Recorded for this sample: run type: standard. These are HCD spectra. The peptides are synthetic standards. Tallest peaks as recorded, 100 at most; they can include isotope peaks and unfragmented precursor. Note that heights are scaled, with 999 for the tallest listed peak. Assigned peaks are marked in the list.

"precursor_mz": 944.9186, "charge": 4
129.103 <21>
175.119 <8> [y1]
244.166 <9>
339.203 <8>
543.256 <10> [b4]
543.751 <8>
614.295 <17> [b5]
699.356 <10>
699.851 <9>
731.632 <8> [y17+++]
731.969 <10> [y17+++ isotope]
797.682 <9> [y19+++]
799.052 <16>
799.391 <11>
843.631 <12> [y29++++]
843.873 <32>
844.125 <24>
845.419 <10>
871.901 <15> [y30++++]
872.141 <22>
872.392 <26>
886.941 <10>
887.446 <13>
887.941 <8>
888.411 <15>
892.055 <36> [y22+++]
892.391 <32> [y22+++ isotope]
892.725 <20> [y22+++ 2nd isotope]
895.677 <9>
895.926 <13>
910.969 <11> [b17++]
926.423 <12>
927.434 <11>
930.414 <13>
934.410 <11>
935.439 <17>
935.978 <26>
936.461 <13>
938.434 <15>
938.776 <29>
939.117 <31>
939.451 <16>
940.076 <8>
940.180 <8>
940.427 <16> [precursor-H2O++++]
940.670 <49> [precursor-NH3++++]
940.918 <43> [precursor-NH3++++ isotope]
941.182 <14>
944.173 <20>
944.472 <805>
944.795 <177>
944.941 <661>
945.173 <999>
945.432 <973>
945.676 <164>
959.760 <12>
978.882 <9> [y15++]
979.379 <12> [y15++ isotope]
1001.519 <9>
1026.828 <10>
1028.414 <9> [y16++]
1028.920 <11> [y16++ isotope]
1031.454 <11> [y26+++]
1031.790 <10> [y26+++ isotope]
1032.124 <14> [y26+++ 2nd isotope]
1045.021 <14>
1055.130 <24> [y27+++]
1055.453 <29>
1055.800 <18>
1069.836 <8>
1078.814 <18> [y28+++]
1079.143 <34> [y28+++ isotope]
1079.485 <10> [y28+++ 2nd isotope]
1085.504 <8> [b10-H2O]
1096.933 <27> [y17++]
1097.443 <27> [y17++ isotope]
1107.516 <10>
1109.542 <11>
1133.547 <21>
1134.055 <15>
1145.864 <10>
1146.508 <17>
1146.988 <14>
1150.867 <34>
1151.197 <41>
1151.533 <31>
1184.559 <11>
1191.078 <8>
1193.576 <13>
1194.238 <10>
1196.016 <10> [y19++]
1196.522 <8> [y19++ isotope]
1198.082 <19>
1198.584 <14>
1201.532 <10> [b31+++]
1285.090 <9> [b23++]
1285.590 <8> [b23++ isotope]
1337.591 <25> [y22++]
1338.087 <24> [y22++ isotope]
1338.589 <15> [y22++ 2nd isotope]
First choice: YELHAATDTTPSVVVHVC[Carbamidomethyl]ESDQEKEEEEEMER (confidence 0.90)
Modified residues: carbamidomethylation on C18
Chemical formula: C156H242N42O63S2
Theoretical neutral mass: 3775.6465 Da
Intensity explained: 12%
Observed mass: 3775.645 Da